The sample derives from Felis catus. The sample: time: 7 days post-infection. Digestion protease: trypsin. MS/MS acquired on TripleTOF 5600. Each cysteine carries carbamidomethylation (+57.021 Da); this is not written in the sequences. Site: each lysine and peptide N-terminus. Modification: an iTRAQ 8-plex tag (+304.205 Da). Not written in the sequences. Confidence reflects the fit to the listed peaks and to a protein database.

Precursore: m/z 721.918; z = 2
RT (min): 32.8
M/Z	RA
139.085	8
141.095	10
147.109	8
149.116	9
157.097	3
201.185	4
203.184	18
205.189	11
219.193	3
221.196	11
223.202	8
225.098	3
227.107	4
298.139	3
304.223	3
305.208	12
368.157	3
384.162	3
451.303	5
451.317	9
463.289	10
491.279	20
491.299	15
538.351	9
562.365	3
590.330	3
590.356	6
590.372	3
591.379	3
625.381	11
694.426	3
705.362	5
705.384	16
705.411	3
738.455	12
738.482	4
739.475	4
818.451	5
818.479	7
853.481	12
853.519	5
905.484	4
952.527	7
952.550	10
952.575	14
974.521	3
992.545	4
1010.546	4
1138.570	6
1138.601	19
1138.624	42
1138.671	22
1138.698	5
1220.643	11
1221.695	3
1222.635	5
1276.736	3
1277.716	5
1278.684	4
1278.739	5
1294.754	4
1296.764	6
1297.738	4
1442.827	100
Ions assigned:
451.317	y1
463.289	a1
491.299	b1
538.351	y2
562.365	a2
590.356	b2
625.381	y3
705.384	b3
738.455	y4
818.479	b4
853.481	y5
952.550	y6
974.521	b6-H2O
992.545	b6
Putative peptide: WVDLSSK
Probability correct: 99%
Monoisotopic mass: 1441.8390 Da; Matched intensity: 22%; Bond coverage: 6 of 6; Protein: Myosin binding protein C3 (MYBPC3, A0ABI7YZK1)